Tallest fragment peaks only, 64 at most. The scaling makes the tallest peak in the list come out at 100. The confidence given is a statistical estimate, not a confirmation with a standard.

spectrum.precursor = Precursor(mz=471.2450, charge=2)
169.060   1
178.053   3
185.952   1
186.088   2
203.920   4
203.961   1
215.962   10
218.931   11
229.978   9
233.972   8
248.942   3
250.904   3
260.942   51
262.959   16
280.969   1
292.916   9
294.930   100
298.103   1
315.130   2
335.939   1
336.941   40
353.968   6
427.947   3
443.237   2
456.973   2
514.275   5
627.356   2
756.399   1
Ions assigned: 443.237 [y_4], 514.275 [y_5 +A], 627.356 [y_6 +L], 756.399 [y_7 +E], 186.088 [b_2 +AN], 315.130 [b_3 +E], 169.060 [b_2-NH3], 298.103 [b_3-NH3]
Top hit: ANELAGNPR
Reliability: good
Close rivals: -
Molecular formula: C38H64N14O14; Precursor mass error: +3.0 ppm; Intensity explained: 5%; Backbone bonds with an ion: 4 of 8; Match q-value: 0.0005; Precursor neutral mass: 940.475 Da

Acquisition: Digestion: trypsin. The experiment used Orbitrap Fusion as its mass spectrometer. Charge deconvolution was applied to those fragments whose charge was readable.